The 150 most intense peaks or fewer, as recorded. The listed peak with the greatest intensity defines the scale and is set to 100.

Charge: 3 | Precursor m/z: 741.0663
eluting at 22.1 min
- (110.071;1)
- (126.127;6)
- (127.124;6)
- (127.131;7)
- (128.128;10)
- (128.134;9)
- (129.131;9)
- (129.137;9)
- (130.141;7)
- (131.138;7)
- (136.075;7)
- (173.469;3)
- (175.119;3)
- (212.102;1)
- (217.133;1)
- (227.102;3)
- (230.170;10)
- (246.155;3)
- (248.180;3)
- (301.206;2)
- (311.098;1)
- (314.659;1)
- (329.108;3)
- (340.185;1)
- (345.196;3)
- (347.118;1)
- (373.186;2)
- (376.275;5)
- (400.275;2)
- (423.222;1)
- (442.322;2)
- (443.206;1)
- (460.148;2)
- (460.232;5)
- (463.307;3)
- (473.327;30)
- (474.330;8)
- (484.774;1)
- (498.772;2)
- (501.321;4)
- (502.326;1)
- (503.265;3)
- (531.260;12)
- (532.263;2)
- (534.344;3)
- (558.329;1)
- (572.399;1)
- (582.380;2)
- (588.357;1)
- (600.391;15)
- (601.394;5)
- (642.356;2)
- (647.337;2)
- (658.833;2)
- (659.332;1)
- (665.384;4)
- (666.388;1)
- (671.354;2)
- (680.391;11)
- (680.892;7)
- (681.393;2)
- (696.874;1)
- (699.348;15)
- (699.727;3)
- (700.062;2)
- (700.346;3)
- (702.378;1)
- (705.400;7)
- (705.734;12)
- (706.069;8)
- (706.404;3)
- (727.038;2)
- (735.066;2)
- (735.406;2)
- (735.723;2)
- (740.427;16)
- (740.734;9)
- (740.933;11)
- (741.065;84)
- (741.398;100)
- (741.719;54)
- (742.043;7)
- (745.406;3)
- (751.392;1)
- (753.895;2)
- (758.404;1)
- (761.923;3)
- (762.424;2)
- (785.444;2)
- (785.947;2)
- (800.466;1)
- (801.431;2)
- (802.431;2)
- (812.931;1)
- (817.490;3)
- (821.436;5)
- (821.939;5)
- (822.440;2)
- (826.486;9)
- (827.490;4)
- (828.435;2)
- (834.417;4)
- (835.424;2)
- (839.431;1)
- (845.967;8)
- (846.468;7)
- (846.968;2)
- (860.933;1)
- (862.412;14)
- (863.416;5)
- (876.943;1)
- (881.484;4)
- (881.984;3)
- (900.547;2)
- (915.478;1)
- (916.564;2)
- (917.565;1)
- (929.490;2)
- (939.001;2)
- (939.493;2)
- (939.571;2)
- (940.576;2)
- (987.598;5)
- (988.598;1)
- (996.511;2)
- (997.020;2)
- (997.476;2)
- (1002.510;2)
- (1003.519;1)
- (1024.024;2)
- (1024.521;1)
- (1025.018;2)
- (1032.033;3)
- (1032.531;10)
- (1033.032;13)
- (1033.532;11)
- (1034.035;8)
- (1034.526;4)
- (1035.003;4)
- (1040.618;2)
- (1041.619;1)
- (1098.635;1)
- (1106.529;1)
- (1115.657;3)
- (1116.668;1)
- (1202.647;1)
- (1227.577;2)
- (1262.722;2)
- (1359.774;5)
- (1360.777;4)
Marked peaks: y1 +R at 175.119, y4 +PMG at 460.232, y5 +K[TMT6plex] at 817.490, y6 +V at 916.564, y7 +A at 987.598, y8 +Q at 1115.657, y8²⁺ at 558.329, y9 +F at 1262.722, y10 +P at 1359.774, y10²⁺ at 680.391, y11²⁺ +Y at 761.923, y13²⁺ +PA at 845.967, y15²⁺ +GE at 939.001, b1 +[TMT6plex]-D at 345.196, b3 +GE at 531.260, b5 +PA at 699.348, b6 +Y at 862.412, b8 +PF at 1106.529, b12²⁺ at 881.484, y4-NH3 at 443.206, y5-NH3 at 800.466, y8-NH3 at 1098.635, a3 at 503.265, a5 at 671.354, a6 at 834.417, precursor-H2O³⁺ at 735.066, precursor³⁺ at 741.065, internal PFQ at 373.186, internal PFQAVK[TMT6plex] at 900.547, immonium Y at 136.075, intact tag at 230.170, tag reporter at 126.127, tag reporter at 127.124, tag reporter at 127.131, tag reporter at 128.128, tag reporter at 128.134, tag reporter at 129.131, tag reporter at 129.137, tag reporter at 130.141, tag reporter at 131.138, b3+i at 532.263, y10²⁺+i at 680.892, y10²⁺+2i at 681.393, b5+i at 700.346, precursor-H2O³⁺+i at 735.406, precursor³⁺+i at 741.398, y11²⁺+i at 762.424, a6+i at 835.424, y13²⁺+i at 846.468, y13²⁺+2i at 846.968, b6+i at 863.416, b12²⁺+i at 881.984, y6+i at 917.565, y7+i at 988.598, y8+i at 1116.668, y10+i at 1360.777
Suggested sequence: [TMT6plex]-DGEPAYPFQAVK[TMT6plex]PMGR [almost certain, 99%]
Precursor mass error: +0.2 ppm; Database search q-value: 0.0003; Taxon: Chaetomium thermophilum; Neutral mass: 2220.177 Da; Residues the ladder does not order: G2-E3, P4-A5, P13-G15

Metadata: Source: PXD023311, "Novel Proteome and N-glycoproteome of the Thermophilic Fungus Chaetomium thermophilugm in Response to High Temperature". The sample is from Thermochaetoides thermophila. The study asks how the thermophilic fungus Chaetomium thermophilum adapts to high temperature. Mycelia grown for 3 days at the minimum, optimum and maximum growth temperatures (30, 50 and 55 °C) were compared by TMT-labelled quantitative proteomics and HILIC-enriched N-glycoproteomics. The sample: strain: CGMCC 3.17990; material: mycelium; medium: CCM medium; time: 3 days growth; temperature: 30, 50 and 55 °C mixed in one TMT set; fraction: 11. Digestion enzyme: trypsin. Instrument: Q Exactive Plus, HCD.